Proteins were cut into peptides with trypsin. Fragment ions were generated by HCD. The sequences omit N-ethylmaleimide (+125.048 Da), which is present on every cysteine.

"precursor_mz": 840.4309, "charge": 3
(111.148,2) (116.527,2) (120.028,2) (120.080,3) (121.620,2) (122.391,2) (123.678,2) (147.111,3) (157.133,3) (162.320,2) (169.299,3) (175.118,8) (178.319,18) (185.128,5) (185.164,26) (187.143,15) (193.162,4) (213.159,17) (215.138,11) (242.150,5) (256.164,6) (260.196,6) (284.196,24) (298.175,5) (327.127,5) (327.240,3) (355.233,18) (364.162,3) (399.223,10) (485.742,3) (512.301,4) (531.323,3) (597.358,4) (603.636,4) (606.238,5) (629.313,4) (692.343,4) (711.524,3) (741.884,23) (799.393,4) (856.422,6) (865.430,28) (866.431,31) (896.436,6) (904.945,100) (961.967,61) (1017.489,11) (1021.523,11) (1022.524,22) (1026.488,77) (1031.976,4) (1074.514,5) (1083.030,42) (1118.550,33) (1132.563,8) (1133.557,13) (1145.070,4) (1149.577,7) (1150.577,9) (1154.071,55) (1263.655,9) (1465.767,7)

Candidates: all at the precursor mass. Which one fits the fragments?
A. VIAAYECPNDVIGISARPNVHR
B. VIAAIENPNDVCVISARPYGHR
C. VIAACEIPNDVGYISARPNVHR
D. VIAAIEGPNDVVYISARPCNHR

Select B (VIAAIENPNDVCVISARPYGHR). Matched fragment ions of the b and y series: 7 for A, 16 for B, 7 for C and 10 for D.

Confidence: confident
Fragment ions: 904.945 y15^2, 1026.488 y17^2, 961.967 y16^2, 1154.071 y20^2, 1083.030 y18^2, 1118.550 y19^2, 185.164 a2, 284.196 b3, 741.884 y12^2, 355.233 b4, 213.159 b2, 1017.489 y17-H2O^2, 175.118 y1, 896.436 y15-NH3^2, 856.422 y14^2, 256.164 IAA internal, 185.128 IA internal, 1074.514 y18-NH3^2, 327.127 PND internal, 692.343 y11^2, 629.313 y5, 1145.070 y20-H2O^2, 799.393 y13^2, 597.358 b6, 327.240 a4, 157.133 IA-CO internal